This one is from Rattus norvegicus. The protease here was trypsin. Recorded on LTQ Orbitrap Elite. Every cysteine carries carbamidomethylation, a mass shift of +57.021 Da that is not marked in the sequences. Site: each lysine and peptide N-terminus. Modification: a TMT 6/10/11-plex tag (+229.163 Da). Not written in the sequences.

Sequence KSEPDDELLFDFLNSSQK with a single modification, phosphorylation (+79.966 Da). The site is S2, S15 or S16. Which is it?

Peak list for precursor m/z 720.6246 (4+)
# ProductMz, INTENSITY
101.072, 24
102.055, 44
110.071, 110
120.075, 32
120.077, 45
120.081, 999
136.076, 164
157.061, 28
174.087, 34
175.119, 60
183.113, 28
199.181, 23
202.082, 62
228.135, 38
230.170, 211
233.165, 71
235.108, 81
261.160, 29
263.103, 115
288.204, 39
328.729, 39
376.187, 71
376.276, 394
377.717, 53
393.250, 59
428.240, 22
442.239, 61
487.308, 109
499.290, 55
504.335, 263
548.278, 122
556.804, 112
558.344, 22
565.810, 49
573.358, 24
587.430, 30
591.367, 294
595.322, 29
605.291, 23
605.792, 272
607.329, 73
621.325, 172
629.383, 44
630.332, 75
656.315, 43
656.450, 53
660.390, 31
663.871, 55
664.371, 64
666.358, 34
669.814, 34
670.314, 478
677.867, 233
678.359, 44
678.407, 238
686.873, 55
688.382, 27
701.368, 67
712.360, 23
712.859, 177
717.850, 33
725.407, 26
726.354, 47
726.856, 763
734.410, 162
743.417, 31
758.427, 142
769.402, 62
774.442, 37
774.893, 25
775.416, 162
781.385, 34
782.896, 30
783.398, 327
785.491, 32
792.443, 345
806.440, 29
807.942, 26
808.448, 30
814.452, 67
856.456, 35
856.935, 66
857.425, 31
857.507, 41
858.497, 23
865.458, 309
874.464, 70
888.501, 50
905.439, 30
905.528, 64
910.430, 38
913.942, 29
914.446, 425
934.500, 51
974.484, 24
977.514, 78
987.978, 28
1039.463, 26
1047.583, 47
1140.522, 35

Modification site S2, peptide KS[+79.9663]EPDDELLFDFLNSSQK. Modification at S2 explains b7^2 at 670.314, b8^2 at 726.856 and b11^2 at 914.446; modification at S15 does not. The modification must be on S2, not on S16, to fit b7^2 at 670.314, b8^2 at 726.856 and b11^2 at 914.446.

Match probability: 99%
Explained peaks:
376.276	y1
504.335	y2
591.367	y3
792.443	y5
905.528	y6
587.430	b1
377.717	b2^2
442.239	b3^2
548.278	b5^2
605.792	b6^2
670.314	b7^2
726.856	b8^2
783.398	b9^2
856.935	b10^2
914.446	b11^2
987.978	b12^2
487.308	y2-17
573.358	y3-18
660.390	y4-18
775.416	y5-17
888.501	y6-17
656.450	b2-98
328.729	b2-98^2
785.491	b3-98
865.458	b3-18
393.250	b3-98^2
499.290	b5-98^2
556.804	b6-98^2
621.325	b7-98^2
677.867	b8-98^2
717.850	b8-18^2
734.410	b9-98^2
807.942	b10-98^2
905.439	b11-18^2
174.087	internal NS-28
202.082	internal NS
228.135	internal LN
233.165	internal LF-28
235.108	internal FD-28
261.160	internal LF
263.103	internal FD
376.187	internal LFD
101.072	imm(Q)
102.055	imm(E)
120.081	imm(F)
230.170	intact tag
808.448	b10-98^2 isotope